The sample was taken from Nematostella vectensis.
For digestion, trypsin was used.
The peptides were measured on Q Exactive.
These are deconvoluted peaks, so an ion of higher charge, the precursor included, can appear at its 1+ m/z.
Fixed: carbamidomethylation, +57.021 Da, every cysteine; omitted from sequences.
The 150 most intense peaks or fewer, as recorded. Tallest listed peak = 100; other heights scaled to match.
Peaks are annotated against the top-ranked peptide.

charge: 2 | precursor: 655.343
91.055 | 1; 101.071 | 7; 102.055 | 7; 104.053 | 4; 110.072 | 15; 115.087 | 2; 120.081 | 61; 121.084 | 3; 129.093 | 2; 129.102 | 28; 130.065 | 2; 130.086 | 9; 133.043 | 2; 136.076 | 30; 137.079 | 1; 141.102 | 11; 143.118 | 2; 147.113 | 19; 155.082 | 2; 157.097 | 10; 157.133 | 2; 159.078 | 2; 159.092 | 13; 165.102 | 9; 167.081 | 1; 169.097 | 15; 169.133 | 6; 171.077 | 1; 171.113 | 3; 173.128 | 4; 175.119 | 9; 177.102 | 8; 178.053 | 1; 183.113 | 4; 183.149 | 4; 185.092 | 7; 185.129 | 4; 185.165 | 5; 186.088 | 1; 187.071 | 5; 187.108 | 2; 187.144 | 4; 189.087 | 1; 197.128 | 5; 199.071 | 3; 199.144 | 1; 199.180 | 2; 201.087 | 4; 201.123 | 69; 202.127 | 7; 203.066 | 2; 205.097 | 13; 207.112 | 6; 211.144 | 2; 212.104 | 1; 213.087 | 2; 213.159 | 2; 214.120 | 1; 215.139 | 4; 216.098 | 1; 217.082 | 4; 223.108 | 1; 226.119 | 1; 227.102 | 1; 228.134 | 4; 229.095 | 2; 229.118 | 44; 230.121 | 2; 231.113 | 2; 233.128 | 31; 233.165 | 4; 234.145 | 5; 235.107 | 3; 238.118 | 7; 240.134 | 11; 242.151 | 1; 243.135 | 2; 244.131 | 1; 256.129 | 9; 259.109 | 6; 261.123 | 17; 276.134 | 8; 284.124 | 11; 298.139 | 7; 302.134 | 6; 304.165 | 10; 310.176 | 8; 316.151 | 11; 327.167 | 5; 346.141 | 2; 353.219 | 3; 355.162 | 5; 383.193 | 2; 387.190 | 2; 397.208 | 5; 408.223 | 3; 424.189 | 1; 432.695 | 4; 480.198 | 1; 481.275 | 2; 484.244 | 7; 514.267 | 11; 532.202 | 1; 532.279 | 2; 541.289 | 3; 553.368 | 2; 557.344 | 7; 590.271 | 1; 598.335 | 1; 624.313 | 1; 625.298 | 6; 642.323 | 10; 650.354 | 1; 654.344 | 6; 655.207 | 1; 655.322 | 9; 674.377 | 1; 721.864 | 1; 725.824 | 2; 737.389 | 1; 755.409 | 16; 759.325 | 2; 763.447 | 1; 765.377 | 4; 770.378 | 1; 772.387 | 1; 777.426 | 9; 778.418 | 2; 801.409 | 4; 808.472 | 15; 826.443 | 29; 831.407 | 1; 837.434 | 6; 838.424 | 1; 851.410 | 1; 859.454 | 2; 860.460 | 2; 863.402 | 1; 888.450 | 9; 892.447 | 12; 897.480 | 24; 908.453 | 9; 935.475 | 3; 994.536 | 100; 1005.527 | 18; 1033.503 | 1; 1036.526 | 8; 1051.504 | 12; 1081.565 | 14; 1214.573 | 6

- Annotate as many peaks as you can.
  101.071 → immonium Q
120.081 → immonium F
121.084 → immonium F 13C
129.102 → y1-H2O
130.086 → y1-NH3
136.076 → immonium Y
137.079 → immonium Y 13C
141.102 → internal PA-CO
147.113 → y1
157.097 → internal SP-CO
157.133 → internal AL-CO
167.081 → internal SP-H2O
169.097 → internal PA
177.102 → internal GF-CO
185.092 → internal SP
185.129 → internal AL
186.088 → internal QG
201.123 → a2
202.127 → a2 13C
205.097 → internal GF
229.118 → b2
230.121 → b2 13C
238.118 → internal SPA-H2O
240.134 → internal PAA
242.151 → internal LQ
256.129 → internal SPA
298.139 → b3-H2O
310.176 → y2
316.151 → b3
327.167 → internal SPAA
353.219 → internal PAAL
481.275 → internal PAALQ
484.244 → b5
514.267 → y4
532.279 → y10-H2O^2
541.289 → y10^2
625.298 → y5-NH3
642.323 → y5
650.354 → b7-H2O
755.409 → y6
778.418 → b8-H2O
826.443 → y7
897.480 → y8
994.536 → y9
1081.565 → y10

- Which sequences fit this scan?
  DLSPAALQGFYK
Probability: 0.99

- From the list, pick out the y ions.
  y1, y2, y4, y5, y6, y7, y8, y9 and y10.

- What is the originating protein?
  Protein disulfide-isomerase (NEMVEDRAFT_v1g193399, A7STM8), residues 377 to 388.